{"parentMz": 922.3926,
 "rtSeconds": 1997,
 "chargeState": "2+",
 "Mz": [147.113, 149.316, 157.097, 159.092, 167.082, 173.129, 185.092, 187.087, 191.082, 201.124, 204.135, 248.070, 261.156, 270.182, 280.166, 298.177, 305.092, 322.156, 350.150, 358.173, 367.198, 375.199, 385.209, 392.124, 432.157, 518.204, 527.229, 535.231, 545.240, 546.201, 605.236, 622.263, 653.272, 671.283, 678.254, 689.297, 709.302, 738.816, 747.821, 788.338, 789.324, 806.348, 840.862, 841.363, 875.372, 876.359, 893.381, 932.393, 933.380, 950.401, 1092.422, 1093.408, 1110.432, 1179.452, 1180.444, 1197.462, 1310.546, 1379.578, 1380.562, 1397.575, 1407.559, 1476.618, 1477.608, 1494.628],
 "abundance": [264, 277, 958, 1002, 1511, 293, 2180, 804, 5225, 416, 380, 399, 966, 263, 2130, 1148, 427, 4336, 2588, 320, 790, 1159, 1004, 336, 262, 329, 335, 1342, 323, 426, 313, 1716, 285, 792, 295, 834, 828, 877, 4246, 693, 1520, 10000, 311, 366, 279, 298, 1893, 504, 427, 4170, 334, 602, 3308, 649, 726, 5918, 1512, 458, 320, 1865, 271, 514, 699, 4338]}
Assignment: YWPSLSC(cam)GSPSSC(cam)NGGK, 0.99
Modifications: carbamidomethylation on C7 and carbamidomethylation on C13
Monoisotopic mass: 1842.7665 Da
Share of listed intensity explained: 86%
Cleavages seen: 15 of 16
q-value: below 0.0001
Measured neutral mass: 1842.771 Da
Order taken from the database: P10-S11
Fragment ions:
* 147.113 = y1+
* 204.135 = y2+
* 261.156 = y3+
* 375.199 = y4+
* 535.231 = y5+
* 622.263 = y6+
* 806.348 = y8+
* 893.381 = y9+
* 950.401 = y10+
* 1110.432 = y11+
* 1197.462 = y12+
* 1310.546 = y13+
* 1397.575 = y14+
* 1494.628 = y15+
* 747.821 = y15++
* 840.862 = y16++
* 350.150 = b2+
* 358.173 = y4-NH3+
* 518.204 = y5-NH3+
* 605.236 = y6-NH3+
* 788.338 = y8-H2O+
* 789.324 = y8-NH3+
* 875.372 = y9-H2O+
* 932.393 = y10-H2O+
* 1092.422 = y11-H2O+
* 1093.408 = y11-NH3+
* 1179.452 = y12-H2O+
* 1180.444 = y12-NH3+
* 1379.578 = y14-H2O+
* 1380.562 = y14-NH3+
* 1476.618 = y15-H2O+
* 1477.608 = y15-NH3+
* 738.816 = y15-H2O++
* 322.156 = a2+
* 157.097 = internal PS-CO
* 167.082 = internal PS-H2O
* 173.129 = internal SL-CO
* 185.092 = internal PS
* 201.124 = internal SL
* 248.070 = internal SC(cam)
* 280.166 = internal PSL-H2O
* 298.177 = internal PSL
* 305.092 = internal SC(cam)G
* 385.209 = internal PSLS
* 392.124 = internal SC(cam)GS
* 432.157 = internal PSSC(cam)
* 545.240 = internal PSLSC(cam)
* 546.201 = internal PSSC(cam)N
* 159.092 = Imm-W
* 841.363 = y16++ isotope

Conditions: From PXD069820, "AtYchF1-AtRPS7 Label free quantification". The material is from Arabidopsis thaliana. Sample conditions: material: whole seedlings; time: 11 days old. Protein digestion was performed with trypsin. The peptide ions were fragmented by HCD; the mass spectrometer was Orbitrap Fusion Lumos.